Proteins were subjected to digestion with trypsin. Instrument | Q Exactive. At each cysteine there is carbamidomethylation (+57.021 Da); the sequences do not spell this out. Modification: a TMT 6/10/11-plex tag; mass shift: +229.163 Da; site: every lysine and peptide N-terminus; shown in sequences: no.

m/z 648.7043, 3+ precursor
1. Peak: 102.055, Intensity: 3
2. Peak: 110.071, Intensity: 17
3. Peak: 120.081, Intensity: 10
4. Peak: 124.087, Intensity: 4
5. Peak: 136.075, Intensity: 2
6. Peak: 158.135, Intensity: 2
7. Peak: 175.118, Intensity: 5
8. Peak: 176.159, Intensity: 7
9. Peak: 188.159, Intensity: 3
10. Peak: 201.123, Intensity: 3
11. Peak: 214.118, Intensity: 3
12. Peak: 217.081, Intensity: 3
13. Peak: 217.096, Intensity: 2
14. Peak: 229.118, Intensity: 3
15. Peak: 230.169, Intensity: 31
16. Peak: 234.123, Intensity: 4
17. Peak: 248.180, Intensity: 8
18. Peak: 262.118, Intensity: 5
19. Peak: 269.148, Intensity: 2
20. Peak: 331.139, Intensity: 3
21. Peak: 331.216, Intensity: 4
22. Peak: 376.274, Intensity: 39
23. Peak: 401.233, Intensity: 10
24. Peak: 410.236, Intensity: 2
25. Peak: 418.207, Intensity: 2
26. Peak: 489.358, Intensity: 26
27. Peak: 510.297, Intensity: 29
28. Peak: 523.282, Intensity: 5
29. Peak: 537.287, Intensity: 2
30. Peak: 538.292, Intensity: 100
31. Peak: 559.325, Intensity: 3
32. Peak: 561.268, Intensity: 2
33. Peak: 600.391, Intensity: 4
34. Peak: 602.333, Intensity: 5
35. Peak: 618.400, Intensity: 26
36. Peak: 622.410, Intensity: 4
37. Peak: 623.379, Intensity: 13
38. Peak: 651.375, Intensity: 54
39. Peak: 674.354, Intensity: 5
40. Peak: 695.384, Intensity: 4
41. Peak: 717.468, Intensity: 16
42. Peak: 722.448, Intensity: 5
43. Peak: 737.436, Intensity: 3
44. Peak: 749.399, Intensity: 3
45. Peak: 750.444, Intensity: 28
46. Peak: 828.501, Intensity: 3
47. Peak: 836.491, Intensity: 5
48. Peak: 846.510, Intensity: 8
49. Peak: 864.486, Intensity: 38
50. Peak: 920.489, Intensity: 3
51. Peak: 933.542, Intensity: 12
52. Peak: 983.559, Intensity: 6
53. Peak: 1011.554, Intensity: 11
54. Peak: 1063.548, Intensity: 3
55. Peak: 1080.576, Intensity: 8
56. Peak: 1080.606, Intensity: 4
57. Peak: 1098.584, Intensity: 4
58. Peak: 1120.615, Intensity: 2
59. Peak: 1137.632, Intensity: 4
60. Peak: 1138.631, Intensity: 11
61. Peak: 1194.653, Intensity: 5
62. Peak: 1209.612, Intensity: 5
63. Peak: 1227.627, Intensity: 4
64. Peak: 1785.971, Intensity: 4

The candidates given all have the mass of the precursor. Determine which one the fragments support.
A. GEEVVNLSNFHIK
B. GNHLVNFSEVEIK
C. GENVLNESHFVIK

Option B, GNHLVNFSEVEIK.

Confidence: very high
Assignments: {"immonium E": 102.055, "immonium H": 110.071, "immonium F": 120.081, "internal-EV-CO": 201.123, "internal-VN": 214.118, "internal-SE": 217.081, "internal-EV": 229.118, "cleaved tag": 230.169, "internal-NF-CO": 234.123, "internal-NF": 262.118, "y1": 376.274, "b2": 401.233, "y2": 489.358, "a3": 510.297, "b3": 538.292, "y3-H2O": 600.391, "y3": 618.400, "a4": 623.379, "b4": 651.375, "y4": 717.468, "a5": 722.448, "b5": 750.444, "y5-H2O": 828.501, "a6": 836.491, "y5": 846.510, "b6": 864.486, "y6": 933.542, "a7": 983.559, "b7": 1011.554, "b8-H2O": 1080.576, "y7": 1080.606, "b8": 1098.584, "y8": 1194.653, "b9-H2O": 1209.612, "b9": 1227.627}